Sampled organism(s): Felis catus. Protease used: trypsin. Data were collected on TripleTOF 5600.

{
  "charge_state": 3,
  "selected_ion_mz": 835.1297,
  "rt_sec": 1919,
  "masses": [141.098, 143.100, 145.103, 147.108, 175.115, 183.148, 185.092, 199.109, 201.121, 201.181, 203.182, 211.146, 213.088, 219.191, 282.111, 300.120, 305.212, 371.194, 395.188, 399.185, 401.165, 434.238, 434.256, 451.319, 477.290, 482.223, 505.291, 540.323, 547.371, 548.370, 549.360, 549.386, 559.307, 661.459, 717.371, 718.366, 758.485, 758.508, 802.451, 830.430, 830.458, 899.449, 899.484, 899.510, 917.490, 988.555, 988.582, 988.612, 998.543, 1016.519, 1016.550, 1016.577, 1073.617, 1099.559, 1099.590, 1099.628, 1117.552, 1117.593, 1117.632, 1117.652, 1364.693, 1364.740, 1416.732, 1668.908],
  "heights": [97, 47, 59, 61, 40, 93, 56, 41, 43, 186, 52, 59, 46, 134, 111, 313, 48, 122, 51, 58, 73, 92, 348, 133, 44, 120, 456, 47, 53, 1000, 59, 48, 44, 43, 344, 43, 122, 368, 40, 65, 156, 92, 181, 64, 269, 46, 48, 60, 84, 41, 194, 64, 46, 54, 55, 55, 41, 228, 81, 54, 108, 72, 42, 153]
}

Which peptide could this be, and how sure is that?
(+304.21)-EAPDISVTPSDVTEPLPK(+304.21)
P(correct): 99%

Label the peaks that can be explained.
- 451.319: y1
- 548.370: y2
- 661.459: y3
- 758.508: y4
- 988.612: y6
- 434.256: b1
- 505.291: b2
- 717.371: b4
- 830.458: b5
- 917.490: b6
- 1016.550: b7
- 1117.593: b8
- 1416.732: b11
- 899.484: b6-H2O
- 998.543: b7-H2O
- 1099.590: b8-H2O
- 477.290: a2
- 183.148: int(PL-CO)
- 185.092: int(PS)
- 199.109: int(TP)
- 211.146: int(PL)
- 213.088: int(PD)
- 282.111: int(PSD-H2O)
- 300.120: int(PSD)
- 399.185: int(PSDV)
- 401.165: int(TPSD)
- 305.212: whole tag